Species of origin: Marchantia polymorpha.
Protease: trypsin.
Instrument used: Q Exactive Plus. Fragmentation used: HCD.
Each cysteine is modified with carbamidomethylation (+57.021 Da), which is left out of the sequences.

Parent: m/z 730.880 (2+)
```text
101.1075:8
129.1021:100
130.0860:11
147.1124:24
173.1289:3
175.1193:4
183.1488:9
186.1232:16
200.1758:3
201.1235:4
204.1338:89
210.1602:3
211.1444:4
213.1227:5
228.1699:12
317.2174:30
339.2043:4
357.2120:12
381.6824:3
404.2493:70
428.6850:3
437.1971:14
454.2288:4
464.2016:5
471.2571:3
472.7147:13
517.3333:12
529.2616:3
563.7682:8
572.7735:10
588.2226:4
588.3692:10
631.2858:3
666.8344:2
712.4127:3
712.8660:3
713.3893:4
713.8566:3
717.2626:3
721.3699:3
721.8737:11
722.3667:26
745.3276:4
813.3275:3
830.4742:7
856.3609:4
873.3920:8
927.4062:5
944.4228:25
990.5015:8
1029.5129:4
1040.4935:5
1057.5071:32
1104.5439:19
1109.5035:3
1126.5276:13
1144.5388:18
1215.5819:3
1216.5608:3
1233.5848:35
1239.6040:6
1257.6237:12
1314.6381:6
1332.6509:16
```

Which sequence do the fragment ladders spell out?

The precursor sits at m/z 730.880 with charge 2+, so the neutral mass is 1459.745 Da.

The y ions, taken from the C-terminus, build up from water plus a proton (19.018):
y1 147.1124: +128.0946 = K
y2 204.1338: +57.0214 = G
y3 317.2174: +113.0836 = L/I
y4 404.2493: +87.0319 = S
y5 517.3333: +113.0840 = L/I
y6 588.3692: +71.0359 = A
y8 830.4742: +242.1050 = a mass that would fit N + Q
y9 990.5015: +160.0273 = C(+57.02)
y10 1104.5439: +114.0424 = N
y11 1233.5848: +129.0409 = E
y12 1332.6509: +99.0661 = V
MH+ exceeds the last y ion by 128.10, corresponding to K

We read the b series from the N-terminus, starting from a proton (1.007):
b2 228.1699: +227.1626 = a mass that would fit K + V
b3 357.2120: +129.0421 = E
b4 471.2571: +114.0451 = N
b5 631.2858: +160.0287 = C(+57.02)
b6 745.3276: +114.0418 = N
b7 873.3920: +128.0644 = Q
b8 944.4228: +71.0308 = A
b9 1057.5071: +113.0843 = L/I
b10 1144.5388: +87.0317 = S
b11 1257.6237: +113.0849 = L/I
b12 1314.6381: +57.0144 = G
MH+ minus water minus the last b ion: 128.10 = K

We match the spectrum to KVENCNQAISIGK, calculated mass 1459.745 Da. Caveat: nothing in these steps tells L from I.

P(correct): 99%
Peak assignments: 101.11 a1, 129.10 y1-18, 130.09 y1-17, 147.11 y1, 173.13 int. IS-28, 186.12 y2-18, 200.18 a2, 201.12 int. IS, 204.13 y2, 210.16 b2-18, 211.14 b2-17, 228.17 b2, 317.22 y3, 339.20 b3-18, 357.21 b3, 404.25 y4, 428.69 b7-17^2+, 437.20 b7^2+, 454.23 b4-17, 464.20 b8-17^2+, 471.26 b4, 472.71 b8^2+, 517.33 y5, 529.26 b9^2+, 563.77 b10-18^2+, 572.77 b10^2+, 588.37 y6, 631.29 b5, 666.83 y12^2+, 721.87 precursor-18^2+, 722.37 precursor-17^2+, 745.33 b6, 830.47 y8, 856.36 b7-17, 873.39 b7, 944.42 b8, 990.50 y9, 1029.51 a9, 1057.51 b9, 1104.54 y10, 1126.53 b10-18, 1144.54 b10, 1215.58 y11-18, 1216.56 y11-17, 1233.58 y11, 1239.60 b11-18, 1257.62 b11, 1314.64 b12, 1332.65 y12